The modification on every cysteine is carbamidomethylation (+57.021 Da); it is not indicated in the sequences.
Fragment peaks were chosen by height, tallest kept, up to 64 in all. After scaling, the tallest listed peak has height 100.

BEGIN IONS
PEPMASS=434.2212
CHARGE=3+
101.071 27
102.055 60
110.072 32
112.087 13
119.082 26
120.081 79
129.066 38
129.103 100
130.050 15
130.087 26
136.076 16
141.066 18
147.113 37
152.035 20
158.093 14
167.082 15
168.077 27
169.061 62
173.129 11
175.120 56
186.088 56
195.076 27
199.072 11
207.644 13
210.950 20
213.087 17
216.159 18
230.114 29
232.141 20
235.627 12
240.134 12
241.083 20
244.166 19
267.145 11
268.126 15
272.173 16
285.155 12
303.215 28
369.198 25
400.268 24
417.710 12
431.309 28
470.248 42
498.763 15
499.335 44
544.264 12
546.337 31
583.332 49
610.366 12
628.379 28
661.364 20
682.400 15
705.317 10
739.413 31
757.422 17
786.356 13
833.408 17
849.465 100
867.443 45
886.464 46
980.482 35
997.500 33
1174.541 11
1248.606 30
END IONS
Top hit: GQTQEEEVRPK
P(correct): 0.99
Modified residues: none; Monoisotopic mass: 1299.6419 Da; Precursor mass error: -0.1 ppm; Bond coverage: 8 of 10; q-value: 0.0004; Protein: Protein CASC3 (CASC3, O15234); Organism: Homo sapiens; Observed mass: 1299.642 Da; Order not shown by the fragments: G1-Q2, T3-Q4
Matched peaks: 129.103 y1-H2O+, 169.061 b2-NH3+, 102.055 E immonium, 186.088 b2+, 886.464 y7+, 499.335 y4+, 147.113 y1+, 997.500 y8-NH3+, 739.413 y6-H2O+, 628.379 y5+, 101.071 Q immonium, 168.077 b2-H2O+, 130.087 y1-NH3+, 400.268 y3+, 244.166 y2+, 757.422 y6+, 498.763 y8-H2O++, 158.093 a2+, 112.087 R-NH3 immonium, 610.366 y5-H2O+

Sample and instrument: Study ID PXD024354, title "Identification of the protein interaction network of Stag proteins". This one is from Homo sapiens. The study maps chromatin-bound STAG1 (SA1) interaction partners in HCT116 cells with and without acute auxin-induced RAD21 (cohesin) degradation. SA1 immunoprecipitations from untreated, auxin-treated, control siRNA and SA1 siRNA cells, plus IgG mock pulldowns, were compared by label-free quantification in three biological replicates. Recorded for this sample: strain: HCT116 RAD21-mAID-mClover OsTIR1; material: chromatin-bound protein immunoprecipitate. Protease: trypsin. MS instrument: Q Exactive. Fragment peaks have been charge-reduced to 1+ wherever their charge could be determined.